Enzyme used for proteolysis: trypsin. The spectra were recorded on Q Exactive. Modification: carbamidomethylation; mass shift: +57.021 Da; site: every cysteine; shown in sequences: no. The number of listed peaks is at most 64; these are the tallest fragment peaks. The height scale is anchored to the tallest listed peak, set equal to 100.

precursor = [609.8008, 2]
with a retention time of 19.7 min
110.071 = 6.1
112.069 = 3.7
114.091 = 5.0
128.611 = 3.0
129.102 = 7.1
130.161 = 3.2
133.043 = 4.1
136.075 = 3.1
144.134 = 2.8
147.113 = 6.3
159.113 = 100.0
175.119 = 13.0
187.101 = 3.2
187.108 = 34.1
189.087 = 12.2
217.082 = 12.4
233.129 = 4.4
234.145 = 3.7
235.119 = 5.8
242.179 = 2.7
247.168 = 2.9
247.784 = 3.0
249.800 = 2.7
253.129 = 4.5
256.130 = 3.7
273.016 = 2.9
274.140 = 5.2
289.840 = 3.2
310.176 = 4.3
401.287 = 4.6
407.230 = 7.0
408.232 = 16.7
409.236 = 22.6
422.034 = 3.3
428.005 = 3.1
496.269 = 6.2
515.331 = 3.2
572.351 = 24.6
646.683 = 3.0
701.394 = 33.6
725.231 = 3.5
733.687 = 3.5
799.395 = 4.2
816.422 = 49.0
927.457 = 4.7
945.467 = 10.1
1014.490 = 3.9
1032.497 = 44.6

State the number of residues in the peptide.
It has 11 residues.

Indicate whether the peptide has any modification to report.
Yes, deamidation on N5.

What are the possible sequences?
SVSEN(deam)EGNLLR [near certain]

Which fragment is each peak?
159.113: a2+; 175.119: y1+; 187.108: b2+; 189.087: internal SE-CO; 217.082: internal SE; 256.130: b3-H2O+; 274.140: b3+; 401.287: y3+; 515.331: y4+; 572.351: y5+; 701.394: y6+; 799.395: y7-NH3+; 816.422: y7+; 927.457: y8-H2O+; 945.467: y8+; 1014.490: y9-H2O+; 1032.497: y9+